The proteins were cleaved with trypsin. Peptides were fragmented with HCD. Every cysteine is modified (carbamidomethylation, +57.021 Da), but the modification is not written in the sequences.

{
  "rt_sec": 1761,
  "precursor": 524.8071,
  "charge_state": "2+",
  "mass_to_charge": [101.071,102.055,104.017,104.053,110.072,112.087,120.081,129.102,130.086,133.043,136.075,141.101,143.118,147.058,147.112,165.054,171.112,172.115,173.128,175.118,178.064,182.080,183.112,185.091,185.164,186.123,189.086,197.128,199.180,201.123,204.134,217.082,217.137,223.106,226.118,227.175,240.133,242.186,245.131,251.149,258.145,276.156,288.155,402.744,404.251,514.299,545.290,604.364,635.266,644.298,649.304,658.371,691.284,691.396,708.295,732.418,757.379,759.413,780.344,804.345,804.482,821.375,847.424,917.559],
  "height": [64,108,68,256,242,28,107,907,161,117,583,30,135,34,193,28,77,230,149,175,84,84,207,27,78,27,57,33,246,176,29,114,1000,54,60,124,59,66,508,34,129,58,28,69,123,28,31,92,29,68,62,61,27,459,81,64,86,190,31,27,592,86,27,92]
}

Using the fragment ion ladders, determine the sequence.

Precursor record: m/z 524.8071 | charge 2+ | neutral mass 1047.600 Da.

y series, read from the C-terminus, starting from water plus a proton (19.018):
y1 147.112: +128.094 = K
y2 276.156: +129.044 = E
y3 404.251: +128.095 = K
y5 604.364: +200.113 = perhaps L/I + S, or T + V (order unknown)
y6 691.396: +87.032 = S
y7 804.482: +113.086 = L/I
y8 917.559: +113.077 = L/I
Gap between the last y ion and the whole peptide (MH+): 131.05 = M

Partial sequence: MLLS<200.113>KEK. Any L could be I.

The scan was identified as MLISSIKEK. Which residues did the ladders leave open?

200.113 Da is SI, whose residues add up to 200.116.
Calculated mass 1047.600 Da; observed 1047.600 Da.

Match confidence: confident
Interpreted peaks:
m/z 102.06: immonium E
m/z 104.05: immonium M
m/z 129.10: y1-H2O
m/z 130.09: y1-NH3
m/z 147.11: y1
m/z 173.13: internal-IS-CO
m/z 183.11: internal-IS-H2O
m/z 199.18: internal-LI-CO
m/z 201.12: internal-IS
m/z 217.14: a2
m/z 227.18: internal-LI
m/z 242.19: internal-IK
m/z 245.13: b2
m/z 258.15: y2-H2O
m/z 276.16: y2
m/z 288.16: internal-ISS
m/z 402.74: y7++
m/z 404.25: y3
m/z 604.36: y5
m/z 691.40: y6
m/z 804.48: y7
m/z 917.56: y8